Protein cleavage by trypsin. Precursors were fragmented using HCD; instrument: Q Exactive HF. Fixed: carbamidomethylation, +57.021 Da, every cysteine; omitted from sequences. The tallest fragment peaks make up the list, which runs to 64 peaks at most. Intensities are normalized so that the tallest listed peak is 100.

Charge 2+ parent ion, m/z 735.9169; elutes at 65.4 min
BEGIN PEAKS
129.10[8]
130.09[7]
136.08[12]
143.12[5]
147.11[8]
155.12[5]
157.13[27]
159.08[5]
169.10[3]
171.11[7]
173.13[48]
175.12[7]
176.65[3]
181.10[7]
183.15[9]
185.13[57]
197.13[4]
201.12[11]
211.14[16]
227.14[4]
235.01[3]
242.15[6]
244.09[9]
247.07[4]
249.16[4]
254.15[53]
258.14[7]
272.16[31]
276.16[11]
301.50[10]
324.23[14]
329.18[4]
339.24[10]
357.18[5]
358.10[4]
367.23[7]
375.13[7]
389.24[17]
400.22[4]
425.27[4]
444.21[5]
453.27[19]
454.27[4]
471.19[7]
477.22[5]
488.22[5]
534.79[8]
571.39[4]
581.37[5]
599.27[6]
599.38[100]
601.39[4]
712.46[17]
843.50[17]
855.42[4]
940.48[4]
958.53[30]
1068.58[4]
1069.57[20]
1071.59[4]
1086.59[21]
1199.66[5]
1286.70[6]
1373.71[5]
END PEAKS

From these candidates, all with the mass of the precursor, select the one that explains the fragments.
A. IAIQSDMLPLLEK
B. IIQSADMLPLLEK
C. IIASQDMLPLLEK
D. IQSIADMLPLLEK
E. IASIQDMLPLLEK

E, that is, IASIQDMLPLLEK.

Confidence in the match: confident
Marked peaks: y5 = 599.38, b2 = 185.13, b3-H2O = 254.15, SI-CO internal = 173.13, b3 = 272.16, y8 = 958.53, a2 = 157.13, y9 = 1086.59, y9-NH3 = 1069.57, PLLE internal = 453.27, y7 = 843.50, y3 = 389.24, y6 = 712.46, LP internal = 211.14, LPL internal = 324.23, y2 = 276.16, SI internal = 201.12, LP-CO internal = 183.15, QD internal = 244.09, y1-H2O = 129.10, y9-H2O++ = 534.79, y1 = 147.11, y2-H2O = 258.14, QDM internal = 375.13, b4-H2O = 367.23, y1-NH3 = 130.09, IQ internal = 242.15, y11 = 1286.70, IQD internal = 357.18, y10 = 1199.66, IQDM internal = 488.22, AS internal = 159.08, SIQD internal = 444.21, y5-H2O = 581.37, SIQ internal = 329.18, DM internal = 247.07, b8-NH3 = 855.42, ASIQ internal = 400.22, y9-H2O = 1068.58